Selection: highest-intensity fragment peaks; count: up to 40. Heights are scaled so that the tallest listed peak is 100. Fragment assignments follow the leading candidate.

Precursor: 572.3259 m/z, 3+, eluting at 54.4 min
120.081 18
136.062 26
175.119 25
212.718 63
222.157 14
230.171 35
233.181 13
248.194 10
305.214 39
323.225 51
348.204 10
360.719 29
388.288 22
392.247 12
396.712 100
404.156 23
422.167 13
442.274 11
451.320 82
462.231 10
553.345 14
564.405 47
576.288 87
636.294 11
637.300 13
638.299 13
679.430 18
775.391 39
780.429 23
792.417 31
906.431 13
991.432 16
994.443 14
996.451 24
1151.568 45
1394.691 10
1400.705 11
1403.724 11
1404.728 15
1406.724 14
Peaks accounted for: 451.320 -> y1, 564.405 -> y2, 679.430 -> y3, 392.247 -> b1, 792.417 -> b4, 396.712 -> b4^2, 462.231 -> b5^2, 1151.568 -> b7, 576.288 -> b7^2, 775.391 -> b4-NH3, 906.431 -> b5-NH3, 305.214 -> whole tag
ID: (tmtpro)-SREDMIDIK(tmtpro) (almost certain, 99%)
Molecular formula: C61[13C]14H129N15[15N]4O23S | Monoisotopic mass: 1713.9581 Da | Cleavages seen: 6 of 8 | Protein match: Ras-related protein Rab-6A (Rab6a, P35279)

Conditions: Derived from Mus musculus. Conditions of this sample: run type: fraction series; material: leukemia cells from xenograft; health: CRLF2-rearranged Ph-like B-cell acute lymphoblastic leukemia; treatment: ruxolitinib in vivo; extract: TiO2 phosphopeptide enrichment; mixed channels: ruxolitinib 0, 3, 7, 28, 56 days in two xenograft models; fraction: 7. The digestion used trypsin. Spectra were recorded on Q Exactive HF using HCD fragmentation.